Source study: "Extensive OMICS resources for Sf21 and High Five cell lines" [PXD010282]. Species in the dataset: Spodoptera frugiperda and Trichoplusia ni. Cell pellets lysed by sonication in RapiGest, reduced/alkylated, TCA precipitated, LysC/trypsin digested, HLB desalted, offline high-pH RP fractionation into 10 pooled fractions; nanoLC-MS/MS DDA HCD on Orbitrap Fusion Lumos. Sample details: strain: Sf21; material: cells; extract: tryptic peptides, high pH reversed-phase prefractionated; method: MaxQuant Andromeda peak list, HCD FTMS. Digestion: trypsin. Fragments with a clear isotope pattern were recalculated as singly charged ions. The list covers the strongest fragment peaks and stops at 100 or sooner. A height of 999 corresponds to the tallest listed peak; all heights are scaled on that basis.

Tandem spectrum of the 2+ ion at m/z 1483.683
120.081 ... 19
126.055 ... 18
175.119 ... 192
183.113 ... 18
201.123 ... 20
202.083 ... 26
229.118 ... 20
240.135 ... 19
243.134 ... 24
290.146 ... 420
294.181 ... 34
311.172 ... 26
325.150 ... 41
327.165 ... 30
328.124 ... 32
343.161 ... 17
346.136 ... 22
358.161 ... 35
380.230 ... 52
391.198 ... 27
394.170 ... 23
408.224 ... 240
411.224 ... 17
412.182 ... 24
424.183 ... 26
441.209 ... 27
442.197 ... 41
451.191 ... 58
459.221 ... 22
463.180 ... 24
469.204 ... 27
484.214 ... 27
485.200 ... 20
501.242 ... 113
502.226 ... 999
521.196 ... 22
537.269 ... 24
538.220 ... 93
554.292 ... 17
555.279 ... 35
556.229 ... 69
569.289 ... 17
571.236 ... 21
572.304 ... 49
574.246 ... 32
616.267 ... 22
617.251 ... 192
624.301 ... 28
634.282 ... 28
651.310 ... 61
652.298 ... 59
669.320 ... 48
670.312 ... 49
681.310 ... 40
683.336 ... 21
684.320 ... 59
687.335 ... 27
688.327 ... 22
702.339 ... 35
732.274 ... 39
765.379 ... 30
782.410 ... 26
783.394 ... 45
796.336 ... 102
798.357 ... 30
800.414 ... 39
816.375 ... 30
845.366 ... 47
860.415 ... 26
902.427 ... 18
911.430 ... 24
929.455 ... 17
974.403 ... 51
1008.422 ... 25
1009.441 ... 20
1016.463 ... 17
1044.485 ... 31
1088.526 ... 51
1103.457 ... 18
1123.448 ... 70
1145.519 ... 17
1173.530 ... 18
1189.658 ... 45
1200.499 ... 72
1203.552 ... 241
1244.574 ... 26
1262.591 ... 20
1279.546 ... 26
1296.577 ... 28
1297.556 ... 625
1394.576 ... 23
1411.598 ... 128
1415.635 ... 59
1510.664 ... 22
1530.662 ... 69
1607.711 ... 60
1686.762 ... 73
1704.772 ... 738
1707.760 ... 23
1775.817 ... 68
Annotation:
175.12	y1
290.15	y2
502.23	y4
617.25	y5
732.27	y6
845.37	y7
974.40	y8
1103.46	y9
1200.50	y10
1297.56	y11
1411.60	y12
1510.66	y13
1607.71	y14
1704.77	y15
1775.82	y16
229.12	b2
343.16	b3
574.25	b6
687.34	b7
800.41	b8
929.46	b9
1044.49	b10
1262.59	b12
484.21	y4-18
485.20	y4-17
1279.55	y11-18
1394.58	y12-17
1686.76	y15-18
325.15	b3-18
412.18	b4-18
469.20	b5-18
556.23	b6-18
669.32	b7-18
670.31	b7-17
782.41	b8-18
783.39	b8-17
1173.53	b11-18
1244.57	b12-18
201.12	a2
202.08	NS internal
243.13	LE internal
294.18	PPV internal
311.17	PVN internal
346.14	NSGS internal
358.16	LED internal
408.22	PPVN internal
463.18	EDFA internal
681.31	PPEEID internal
120.08	F immonium
Best match: EVNSGSLLEDFAPPVNPPEEIDDPN(+0.98)DR 99%
Theoretical neutral mass: 2965.3465 Da; Share of listed intensity explained: 70%; Backbone bonds with an ion: 22 of 26; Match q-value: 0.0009; Measured neutral mass: 2965.351 Da